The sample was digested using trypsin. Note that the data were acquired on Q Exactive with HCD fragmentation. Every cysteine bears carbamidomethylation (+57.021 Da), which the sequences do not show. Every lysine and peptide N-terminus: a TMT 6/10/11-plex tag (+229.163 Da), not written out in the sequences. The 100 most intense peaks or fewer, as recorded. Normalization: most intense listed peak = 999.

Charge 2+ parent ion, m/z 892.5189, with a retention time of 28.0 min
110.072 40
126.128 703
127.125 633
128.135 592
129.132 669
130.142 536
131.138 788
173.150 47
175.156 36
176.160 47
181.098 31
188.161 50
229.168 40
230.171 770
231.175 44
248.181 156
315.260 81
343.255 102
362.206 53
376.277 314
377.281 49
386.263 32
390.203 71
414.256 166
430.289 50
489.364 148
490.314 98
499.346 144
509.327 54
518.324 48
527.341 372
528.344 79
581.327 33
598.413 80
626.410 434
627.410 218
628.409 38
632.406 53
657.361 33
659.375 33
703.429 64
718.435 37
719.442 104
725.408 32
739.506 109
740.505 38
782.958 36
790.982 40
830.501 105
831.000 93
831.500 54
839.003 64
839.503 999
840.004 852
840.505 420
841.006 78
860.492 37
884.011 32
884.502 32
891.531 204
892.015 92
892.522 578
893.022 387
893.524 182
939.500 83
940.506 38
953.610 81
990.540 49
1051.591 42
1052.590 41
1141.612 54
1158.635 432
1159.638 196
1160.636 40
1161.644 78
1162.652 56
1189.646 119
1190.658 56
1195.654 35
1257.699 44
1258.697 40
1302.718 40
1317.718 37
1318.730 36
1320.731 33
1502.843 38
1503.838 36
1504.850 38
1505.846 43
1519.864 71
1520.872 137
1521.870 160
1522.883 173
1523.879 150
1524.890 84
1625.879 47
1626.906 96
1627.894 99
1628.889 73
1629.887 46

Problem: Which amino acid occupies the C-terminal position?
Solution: K, that is, lysine.

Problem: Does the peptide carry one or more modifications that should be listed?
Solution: No reportable modification.

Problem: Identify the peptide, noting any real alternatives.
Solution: PSLVPASAENVNK [near certain]

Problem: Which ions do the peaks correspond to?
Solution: 376.277 -> y1 | 490.314 -> y2 | 703.429 -> y4 | 990.540 -> y7 | 1158.635 -> y9 | 1257.699 -> y10 | 414.256 -> b2 | 527.341 -> b3 | 626.410 -> b4 | 1195.654 -> b10 | 1141.612 -> y9-NH3 | 509.327 -> b3-H2O | 386.263 -> a2 | 499.346 -> a3 | 598.413 -> a4 | 884.011 -> prec-NH3 2+ | 892.522 -> prec 2+ | 230.171 -> intact tag | 126.128 -> tag reporter | 127.125 -> tag reporter | 128.135 -> tag reporter | 129.132 -> tag reporter | 130.142 -> tag reporter | 131.138 -> tag reporter | 231.175 -> intact tag iso1 | 377.281 -> y1 iso1 | 528.344 -> b3 iso1 | 627.410 -> b4 iso1 | 628.409 -> b4 iso2 | 893.022 -> prec 2+ iso1 | 893.524 -> prec 2+ iso2 | 1159.638 -> y9 iso1 | 1160.636 -> y9 iso2 | 1258.697 -> y10 iso1